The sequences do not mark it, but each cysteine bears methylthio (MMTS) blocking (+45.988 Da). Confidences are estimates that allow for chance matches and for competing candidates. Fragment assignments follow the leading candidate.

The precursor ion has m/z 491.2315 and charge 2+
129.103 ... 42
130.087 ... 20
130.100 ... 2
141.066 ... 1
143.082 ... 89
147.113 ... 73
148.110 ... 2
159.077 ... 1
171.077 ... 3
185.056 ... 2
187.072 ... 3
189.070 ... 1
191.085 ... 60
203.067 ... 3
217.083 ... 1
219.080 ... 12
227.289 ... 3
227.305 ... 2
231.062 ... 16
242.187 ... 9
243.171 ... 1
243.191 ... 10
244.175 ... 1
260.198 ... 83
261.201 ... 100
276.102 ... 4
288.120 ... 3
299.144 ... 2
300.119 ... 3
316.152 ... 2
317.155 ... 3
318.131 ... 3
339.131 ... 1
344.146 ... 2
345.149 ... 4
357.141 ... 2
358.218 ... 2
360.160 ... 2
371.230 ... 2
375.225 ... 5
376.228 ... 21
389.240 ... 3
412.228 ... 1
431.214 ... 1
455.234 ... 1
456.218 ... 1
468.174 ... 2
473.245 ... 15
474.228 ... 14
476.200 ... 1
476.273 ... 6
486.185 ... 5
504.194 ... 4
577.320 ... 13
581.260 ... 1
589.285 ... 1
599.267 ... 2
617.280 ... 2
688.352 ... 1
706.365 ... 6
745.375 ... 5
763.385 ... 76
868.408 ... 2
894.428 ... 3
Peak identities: y1-H2O 129.10, y1-NH3 130.09, y1 147.11, internal GE-CO 159.08, internal GE 187.07, internal MG 189.07, a2 191.09, internal SE 217.08, b2 219.08, y2-H2O 242.19, y2-NH3 243.17, y2 260.20, b3 276.10, internal GET 288.12, internal ETS-H2O 300.12, internal ETS 318.13, y3-H2O 371.23, y3 389.24, internal TSEL 431.21, y4 476.27, y5 577.32, y6-H2O 688.35, y6 706.37, y7-H2O 745.38, y7 763.39, y8 894.43
Likeliest peptide: SMGETSELK
Confidence: confident
Not ruled out: none
PTMs: none | Chemical formula: C39H68N10O17S | Precursor mass error: -0.0 ppm | Intensity explained: 57% | Bond coverage: 8 of 8

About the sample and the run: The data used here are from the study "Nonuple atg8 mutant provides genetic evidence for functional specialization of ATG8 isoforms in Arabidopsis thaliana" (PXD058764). The sample under study is from Arabidopsis thaliana. Conditions of this sample: strain: Col-0; material: seedlings, 7-day-old; extract: streptavidin pull-down of biotinylated proteins, on-bead trypsin digest. Digestion: trypsin. For these measurements the instrument was Orbitrap Exploris 480 and fragmentation was done by HCD.